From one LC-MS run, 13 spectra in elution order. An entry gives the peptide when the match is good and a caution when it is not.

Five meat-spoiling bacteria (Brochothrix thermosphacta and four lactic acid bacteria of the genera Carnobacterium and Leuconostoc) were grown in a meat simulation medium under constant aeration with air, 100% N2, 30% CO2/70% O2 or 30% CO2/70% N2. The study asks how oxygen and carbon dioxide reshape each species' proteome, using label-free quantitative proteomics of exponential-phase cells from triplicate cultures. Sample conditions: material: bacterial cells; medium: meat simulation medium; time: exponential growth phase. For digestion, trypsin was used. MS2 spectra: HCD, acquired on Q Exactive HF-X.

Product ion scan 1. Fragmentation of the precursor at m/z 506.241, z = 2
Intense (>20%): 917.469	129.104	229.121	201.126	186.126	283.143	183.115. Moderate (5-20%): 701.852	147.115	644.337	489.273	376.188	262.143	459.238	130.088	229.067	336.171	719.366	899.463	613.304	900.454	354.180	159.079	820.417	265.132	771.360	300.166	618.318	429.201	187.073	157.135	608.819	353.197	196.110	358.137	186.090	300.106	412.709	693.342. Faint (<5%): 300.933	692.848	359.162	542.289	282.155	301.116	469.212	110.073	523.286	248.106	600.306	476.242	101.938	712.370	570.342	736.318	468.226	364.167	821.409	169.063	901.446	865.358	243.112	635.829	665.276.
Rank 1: MN[-17.0265]AVHEAEK
Certainty: 0.40
Could also be: something unlisted, probability 0.60
Neutral mass: 1010.467 Da
Assigned peaks: [(147.115, "y1"), (476.242, "y4"), (613.304, "y5"), (712.370, "y6"), (229.067, "b2"), (300.106, "b3"), (665.276, "b6"), (736.318, "b7"), (865.358, "b8"), (129.104, "y1-H2O"), (130.088, "y1-NH3"), (110.073, "Imm-H")]

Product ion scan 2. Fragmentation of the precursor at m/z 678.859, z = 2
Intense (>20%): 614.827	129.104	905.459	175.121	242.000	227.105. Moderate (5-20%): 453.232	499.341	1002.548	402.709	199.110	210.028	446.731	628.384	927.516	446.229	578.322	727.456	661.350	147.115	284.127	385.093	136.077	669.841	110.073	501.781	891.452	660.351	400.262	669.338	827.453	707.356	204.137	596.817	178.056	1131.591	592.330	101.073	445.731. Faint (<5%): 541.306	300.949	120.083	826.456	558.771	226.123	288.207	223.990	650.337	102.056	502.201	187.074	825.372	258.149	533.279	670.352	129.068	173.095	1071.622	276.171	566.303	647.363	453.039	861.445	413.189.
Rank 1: GAPEGW[+31.9898]VEPVKR
Certainty: 0.90
Could also be: none found
Modifications: dioxidation on W6 | Protein: Large ribosomal subunit protein uL16 (rplP, A0AB35G080) | Neutral mass: 1355.703 Da | Order taken from the database: G5-W6, P9-K11
Assigned peaks: [(175.121, "y1"), (499.341, "y4"), (628.384, "y5"), (727.456, "y6"), (1002.548, "y8"), (501.781, "y8++"), (1131.591, "y9"), (566.303, "y9++"), (614.827, "y10++"), (650.337, "y11++"), (129.068, "b2"), (226.123, "b3"), (927.516, "y7-H2O"), (101.073, "a2"), (670.352, "prec-NH3++"), (284.127, "int. PEG"), (502.201, "int. PEGW[+31.9898]"), (102.056, "Imm-E")]

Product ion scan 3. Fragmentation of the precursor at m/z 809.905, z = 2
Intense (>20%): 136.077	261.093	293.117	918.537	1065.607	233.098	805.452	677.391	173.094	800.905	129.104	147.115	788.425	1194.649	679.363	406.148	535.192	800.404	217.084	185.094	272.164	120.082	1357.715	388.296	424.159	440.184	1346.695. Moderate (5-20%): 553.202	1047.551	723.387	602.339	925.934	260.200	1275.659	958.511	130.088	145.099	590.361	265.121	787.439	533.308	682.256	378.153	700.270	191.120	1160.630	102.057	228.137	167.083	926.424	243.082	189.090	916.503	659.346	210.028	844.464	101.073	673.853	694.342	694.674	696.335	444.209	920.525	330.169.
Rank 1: EMYEFIQSSDKLK picked at isotope +1
Certainty: 0.99
Could also be: none found
Modifications: none | Protein: Alanine racemase (alr, A0AB35FXI2) | Neutral mass: 1617.795 Da (M+1 peak) | Order taken from the database: E1-M2, S9-D10
Assigned peaks: [(147.115, "y1"), (260.200, "y2"), (388.296, "y3"), (590.361, "y5"), (677.391, "y6"), (805.452, "y7"), (918.537, "y8"), (1065.607, "y9"), (533.308, "y9++"), (1194.649, "y10"), (1357.715, "y11"), (679.363, "y11++"), (261.093, "b2"), (424.159, "b3"), (553.202, "b4"), (700.270, "b5"), (129.104, "y1-H2O"), (130.088, "y1-NH3"), (787.439, "y7-H2O"), (788.425, "y7-NH3"), (243.082, "b2-H2O"), (406.148, "b3-H2O"), (535.192, "b4-H2O"), (682.256, "b5-H2O"), (102.057, "a1"), (233.098, "a2"), (800.404, "prec-H2O++"), (265.121, "int. YE-CO"), (293.117, "int. YE"), (440.184, "int. YEF"), (101.073, "Imm-Q"), (120.082, "Imm-F"), (136.077, "Imm-Y"), (800.905, "prec-H2O++ isotope")]

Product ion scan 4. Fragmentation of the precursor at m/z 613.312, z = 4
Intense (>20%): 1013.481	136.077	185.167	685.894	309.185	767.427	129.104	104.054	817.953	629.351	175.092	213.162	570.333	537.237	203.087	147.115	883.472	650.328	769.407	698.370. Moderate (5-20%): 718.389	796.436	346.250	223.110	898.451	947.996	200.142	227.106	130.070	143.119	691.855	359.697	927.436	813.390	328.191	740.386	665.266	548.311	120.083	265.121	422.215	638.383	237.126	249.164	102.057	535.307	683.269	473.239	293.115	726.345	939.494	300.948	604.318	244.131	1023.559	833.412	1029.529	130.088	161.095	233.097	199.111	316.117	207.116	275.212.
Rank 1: MATSYEMTYIVRPDLESDAKK picked at isotope +2
Certainty: 0.99
Could also be: none found
Modifications: none | Neutral mass: 2449.219 Da (M+2 peak) | Order taken from the database: M1-A2, T3-S4, V11-E16, S17-D18
Assigned peaks: [(147.115, "y1"), (275.212, "y2"), (346.250, "y3"), (548.311, "y5"), (629.351, "y11++"), (685.894, "y12++"), (767.427, "y13++"), (817.953, "y14++"), (883.472, "y15++"), (947.996, "y16++"), (1029.529, "y17++"), (203.087, "b2"), (129.104, "y1-H2O"), (130.088, "y1-NH3"), (665.266, "b6-H2O"), (175.092, "a2"), (102.057, "Imm-E"), (104.054, "Imm-M"), (136.077, "Imm-Y")]

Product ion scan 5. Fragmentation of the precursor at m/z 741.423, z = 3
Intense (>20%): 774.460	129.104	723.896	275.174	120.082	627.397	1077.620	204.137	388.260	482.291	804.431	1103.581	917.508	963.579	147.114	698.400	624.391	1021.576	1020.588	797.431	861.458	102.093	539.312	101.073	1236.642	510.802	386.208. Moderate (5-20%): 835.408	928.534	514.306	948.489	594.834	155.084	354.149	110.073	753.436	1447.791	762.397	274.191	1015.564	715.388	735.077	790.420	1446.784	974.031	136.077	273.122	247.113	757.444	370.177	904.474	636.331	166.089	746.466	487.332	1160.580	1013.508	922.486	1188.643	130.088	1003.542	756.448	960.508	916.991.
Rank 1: KLNSAIFPGSQGGPLEHVIAGK picked at isotope +2
Certainty: 0.99
Could also be: none found
Modifications: none | Neutral mass: 2221.247 Da (M+2 peak) | Order taken from the database: K1-A5, P8-G9, P14-L15
Assigned peaks: [(147.114, "y1"), (204.137, "y2"), (275.174, "y3"), (388.260, "y4"), (487.332, "y5"), (624.391, "y6"), (753.436, "y7"), (963.579, "y9"), (482.291, "y9++"), (1020.588, "y10"), (510.802, "y10++"), (1077.620, "y11"), (539.312, "y11++"), (1446.784, "y15"), (723.896, "y15++"), (797.431, "y16++"), (514.306, "b5"), (627.397, "b6"), (774.460, "b7"), (928.534, "b9"), (1015.564, "b10"), (916.991, "b18++"), (129.104, "y1-H2O"), (130.088, "y1-NH3"), (1188.643, "y12-NH3"), (594.834, "y12-NH3++"), (715.388, "y15-NH3++"), (756.448, "b7-H2O"), (790.420, "b16-NH3++"), (746.466, "a7"), (735.077, "prec-NH3+++"), (155.084, "int. PG"), (273.122, "int. NSA"), (370.177, "int. PGSQ"), (386.208, "int. LNSA"), (101.073, "Imm-Q"), (110.073, "Imm-H"), (120.082, "Imm-F"), (1447.791, "y15 isotope")]

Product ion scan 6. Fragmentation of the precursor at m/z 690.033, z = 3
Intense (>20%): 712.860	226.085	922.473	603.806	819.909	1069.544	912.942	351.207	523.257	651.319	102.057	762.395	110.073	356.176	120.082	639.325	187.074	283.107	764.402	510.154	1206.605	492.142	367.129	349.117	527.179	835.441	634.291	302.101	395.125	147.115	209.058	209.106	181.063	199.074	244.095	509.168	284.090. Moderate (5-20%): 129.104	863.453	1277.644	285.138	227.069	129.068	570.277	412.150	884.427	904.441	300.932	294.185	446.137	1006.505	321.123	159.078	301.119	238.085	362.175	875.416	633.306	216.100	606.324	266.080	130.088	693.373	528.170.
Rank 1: unknown
Neutral mass: 2067.077 Da

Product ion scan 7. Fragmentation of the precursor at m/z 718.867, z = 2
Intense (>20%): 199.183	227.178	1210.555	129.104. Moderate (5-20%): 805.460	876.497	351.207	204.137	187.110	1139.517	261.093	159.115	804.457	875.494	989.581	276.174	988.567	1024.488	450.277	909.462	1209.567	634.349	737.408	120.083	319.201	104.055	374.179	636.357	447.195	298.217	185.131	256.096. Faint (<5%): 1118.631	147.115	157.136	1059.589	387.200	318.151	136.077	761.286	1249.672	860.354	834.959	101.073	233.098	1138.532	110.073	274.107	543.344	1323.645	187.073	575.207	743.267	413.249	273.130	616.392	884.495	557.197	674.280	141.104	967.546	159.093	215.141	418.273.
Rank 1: LLADN[+0.9840]GDTWVFKG
Certainty: 0.99
Could also be: none found
Modifications: deamidation on N5 | Neutral mass: 1435.719 Da | Order taken from the database: G6-D7, K12-G13
Assigned peaks: [(204.137, "y2"), (351.207, "y3"), (450.277, "y4"), (636.357, "y5"), (737.408, "y6"), (909.462, "y8"), (1024.488, "y9"), (1139.517, "y10"), (1210.555, "y11"), (1323.645, "y12"), (227.178, "b2"), (298.217, "b3"), (413.249, "b4"), (187.110, "y2-NH3"), (199.183, "a2"), (157.136, "int. LA-CO"), (185.131, "int. LA"), (187.073, "int. AD"), (256.096, "int. GDT-H2O"), (274.107, "int. GDT"), (276.174, "int. FK"), (120.083, "Imm-F"), (159.093, "Imm-W")]

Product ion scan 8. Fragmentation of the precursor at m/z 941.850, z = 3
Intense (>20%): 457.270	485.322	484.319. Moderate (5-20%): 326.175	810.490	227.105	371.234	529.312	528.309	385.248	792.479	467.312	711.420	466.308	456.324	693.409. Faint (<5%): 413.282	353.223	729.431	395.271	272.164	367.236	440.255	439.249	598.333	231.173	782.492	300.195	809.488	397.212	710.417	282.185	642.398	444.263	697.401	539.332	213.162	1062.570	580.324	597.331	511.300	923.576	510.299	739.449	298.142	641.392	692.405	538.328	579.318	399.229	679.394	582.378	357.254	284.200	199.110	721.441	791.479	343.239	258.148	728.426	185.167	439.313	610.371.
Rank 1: GVTILTNPIAANTYLTDLYTKDPATR picked at isotope +1
Certainty: 0.60
Could also be: something unlisted, probability 0.40
Neutral mass: 2822.528 Da (M+1 peak)
Assigned peaks: [(444.263, "y4"), (1062.570, "y19++"), (258.148, "b3"), (371.234, "b4"), (484.319, "b5"), (353.223, "b4-H2O"), (466.308, "b5-H2O"), (343.239, "a4"), (456.324, "a5")]

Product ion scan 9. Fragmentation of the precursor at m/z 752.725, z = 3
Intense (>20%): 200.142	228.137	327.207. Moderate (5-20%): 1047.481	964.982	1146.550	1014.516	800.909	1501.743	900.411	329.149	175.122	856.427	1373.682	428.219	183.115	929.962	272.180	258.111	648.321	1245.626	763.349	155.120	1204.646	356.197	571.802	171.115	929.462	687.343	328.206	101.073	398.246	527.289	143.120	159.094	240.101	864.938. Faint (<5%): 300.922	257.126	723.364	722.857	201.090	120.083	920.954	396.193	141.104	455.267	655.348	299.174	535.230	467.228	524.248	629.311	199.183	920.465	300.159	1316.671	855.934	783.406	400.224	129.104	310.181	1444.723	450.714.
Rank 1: NIVAEQVGAGAVVFHDLMNDR picked at isotope +1
Certainty: 0.99
Could also be: none found
Modifications: none | Neutral mass: 2255.153 Da (M+1 peak) | Order taken from the database: N1-I2, G10-A11, L17-D20
Assigned peaks: [(175.122, "y1"), (648.321, "y5"), (763.349, "y6"), (900.411, "y7"), (1047.481, "y8"), (524.248, "y8++"), (1146.550, "y9"), (1245.626, "y10"), (1373.682, "y12"), (687.343, "y12++"), (1444.723, "y13"), (722.857, "y13++"), (1501.743, "y14"), (800.909, "y15++"), (864.938, "y16++"), (929.462, "y17++"), (964.982, "y18++"), (1014.516, "y19++"), (228.137, "b2"), (327.207, "b3"), (398.246, "b4"), (527.289, "b5"), (655.348, "b6"), (855.934, "y16-H2O++"), (856.427, "y16-NH3++"), (920.954, "y17-NH3++"), (310.181, "b3-NH3"), (200.142, "a2"), (143.120, "int. VA-CO"), (171.115, "int. VA"), (201.090, "int. AE"), (240.101, "int. EQ-H2O"), (257.126, "int. GAGA"), (258.111, "int. EQ"), (299.174, "int. AGAV"), (300.159, "int. VAE"), (329.149, "int. AEQ"), (356.197, "int. QVGA"), (428.219, "int. VAEQ"), (101.073, "Imm-Q"), (120.083, "Imm-F"), (723.364, "y13++ isotope"), (929.962, "y17++ isotope")]

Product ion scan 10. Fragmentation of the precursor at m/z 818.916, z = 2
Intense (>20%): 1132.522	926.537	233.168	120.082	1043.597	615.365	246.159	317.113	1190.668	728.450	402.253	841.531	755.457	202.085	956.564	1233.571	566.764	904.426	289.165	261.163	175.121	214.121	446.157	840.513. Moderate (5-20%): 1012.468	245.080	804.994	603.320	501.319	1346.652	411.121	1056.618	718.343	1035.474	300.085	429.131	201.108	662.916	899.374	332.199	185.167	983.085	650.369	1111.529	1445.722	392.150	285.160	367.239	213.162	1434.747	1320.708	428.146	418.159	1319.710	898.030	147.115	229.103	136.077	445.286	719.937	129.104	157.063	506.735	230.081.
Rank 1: SNDEFSDLINVLNR picked at isotope +1
Certainty: 0.99
Could also be: none found
Modifications: none | Protein: histidine kinase (KII88_01640, A0AB35FX45) | Neutral mass: 1635.817 Da (M+1 peak) | Order taken from the database: S1-N2
Assigned peaks: [(175.121, "y1"), (289.165, "y2"), (402.253, "y3"), (501.319, "y4"), (615.365, "y5"), (728.450, "y6"), (841.531, "y7"), (956.564, "y8"), (1043.597, "y9"), (1190.668, "y10"), (1319.710, "y11"), (1434.747, "y12"), (202.085, "b2"), (317.113, "b3"), (446.157, "b4"), (300.085, "b3-NH3"), (428.146, "b4-H2O"), (429.131, "b4-NH3"), (418.159, "a4"), (185.167, "int. VL-CO"), (213.162, "int. VL"), (214.121, "int. NV"), (230.081, "int. ND"), (245.080, "int. DE"), (392.150, "int. DEF"), (120.082, "Imm-F"), (1320.708, "y11 isotope")]

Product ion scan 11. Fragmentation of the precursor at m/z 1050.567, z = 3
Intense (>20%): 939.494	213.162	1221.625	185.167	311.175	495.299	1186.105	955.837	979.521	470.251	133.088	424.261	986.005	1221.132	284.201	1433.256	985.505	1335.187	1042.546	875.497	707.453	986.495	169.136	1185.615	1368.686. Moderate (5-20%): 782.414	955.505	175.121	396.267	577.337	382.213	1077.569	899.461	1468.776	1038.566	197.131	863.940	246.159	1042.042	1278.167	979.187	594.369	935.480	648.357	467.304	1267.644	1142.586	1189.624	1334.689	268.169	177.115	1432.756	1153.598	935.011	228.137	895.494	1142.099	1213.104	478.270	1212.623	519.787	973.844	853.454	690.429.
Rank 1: IVAPVNIASEAITAAGSTITNDVPGHAM[+15.9949]AIAR picked at isotope +2
Certainty: 0.98
Could also be: none found
Modifications: oxidation on M28 | Protein: Bifunctional protein GlmU (glmU, A0AB35G1A0) | Neutral mass: 3148.679 Da (M+2 peak) | Order taken from the database: I1-V2, P4-V5, T13-A14, G16-I19, P24-H26, A27-I30
Assigned peaks: [(175.121, "y1"), (246.159, "y2"), (648.357, "y6"), (939.494, "y9"), (470.251, "y9++"), (1038.566, "y10"), (519.787, "y10++"), (1153.598, "y11"), (1267.644, "y12"), (1368.686, "y13"), (863.940, "y17++"), (899.461, "y18++"), (985.505, "y20++"), (1042.042, "y21++"), (1077.569, "y22++"), (1142.099, "y23++"), (1185.615, "y24++"), (1221.132, "y25++"), (1334.689, "y27++"), (1432.756, "y29++"), (955.505, "y29+++"), (979.187, "y30+++"), (213.162, "b2"), (284.201, "b3"), (594.369, "b6"), (707.453, "b7"), (875.497, "y9-CH4SO"), (577.337, "b6-NH3"), (690.429, "b7-NH3"), (185.167, "a2"), (169.136, "int. PV-CO"), (197.131, "int. PV"), (228.137, "int. NI"), (268.169, "int. VAP"), (311.175, "int. PVN"), (382.213, "int. APVN"), (424.261, "int. PVNI"), (495.299, "int. PVNIA"), (955.837, "y29+++ isotope"), (979.521, "y30+++ isotope"), (986.005, "y20++ isotope"), (1042.546, "y21++ isotope"), (1221.625, "y25++ isotope"), (1335.187, "y27++ isotope"), (1433.256, "y29++ isotope")]

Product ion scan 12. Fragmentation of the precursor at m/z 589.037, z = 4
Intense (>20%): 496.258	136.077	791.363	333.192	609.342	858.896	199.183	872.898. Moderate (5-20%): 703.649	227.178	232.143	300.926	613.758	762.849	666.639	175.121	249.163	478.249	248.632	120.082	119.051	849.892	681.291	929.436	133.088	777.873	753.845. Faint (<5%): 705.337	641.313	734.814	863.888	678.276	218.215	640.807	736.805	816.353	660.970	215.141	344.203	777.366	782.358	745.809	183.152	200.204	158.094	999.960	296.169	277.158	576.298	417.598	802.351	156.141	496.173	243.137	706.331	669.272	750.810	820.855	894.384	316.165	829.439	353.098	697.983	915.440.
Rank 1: IIEPLFESIAEEDGYLYTGR and a calcium ion in place of two protons (+37.947 Da), position not fixed by the fragments
Certainty: 0.40
Could also be: something unlisted, probability 0.60
Neutral mass: 2352.119 Da
Assigned peaks: [(175.121, "y1"), (232.143, "y2"), (333.192, "y3"), (496.258, "y4"), (248.632, "y4++"), (609.342, "y5"), (820.855, "y14++"), (894.384, "y15++"), (227.178, "b2"), (158.094, "y1-NH3"), (316.165, "y3-NH3"), (478.249, "y4-H2O"), (296.169, "y5-H2O++"), (199.183, "a2"), (215.141, "int. IE-CO"), (243.137, "int. IE"), (249.163, "int. YL-CO"), (277.158, "int. YL"), (120.082, "Imm-F"), (136.077, "Imm-Y")]

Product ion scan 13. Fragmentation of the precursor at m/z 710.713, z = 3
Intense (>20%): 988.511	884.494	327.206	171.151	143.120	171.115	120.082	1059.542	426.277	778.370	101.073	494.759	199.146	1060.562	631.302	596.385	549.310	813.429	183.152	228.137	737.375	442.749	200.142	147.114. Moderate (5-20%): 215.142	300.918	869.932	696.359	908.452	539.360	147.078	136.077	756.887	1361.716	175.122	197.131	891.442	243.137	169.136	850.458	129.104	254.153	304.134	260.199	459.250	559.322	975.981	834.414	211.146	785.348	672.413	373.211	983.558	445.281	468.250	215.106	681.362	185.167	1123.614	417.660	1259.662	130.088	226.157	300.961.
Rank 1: VASSFYITSLAPLFGDFHR picked at isotope +2
Certainty: 0.99
Could also be: none found
Modifications: none | Protein: TetR/AcrR family transcriptional regulator (KII88_08690, A0AB35G1B9) | Neutral mass: 2129.117 Da (M+2 peak) | Order taken from the database: V1-A2, S3-T8, S9-L10, G15-D16, F17-H18
Assigned peaks: [(175.122, "y1"), (459.250, "y3"), (631.302, "y5"), (778.370, "y6"), (891.442, "y7"), (988.511, "y8"), (494.759, "y8++"), (1059.542, "y9"), (1259.662, "y11"), (171.115, "b2"), (143.120, "a2"), (373.211, "int. TSLA"), (120.082, "Imm-F"), (136.077, "Imm-Y")]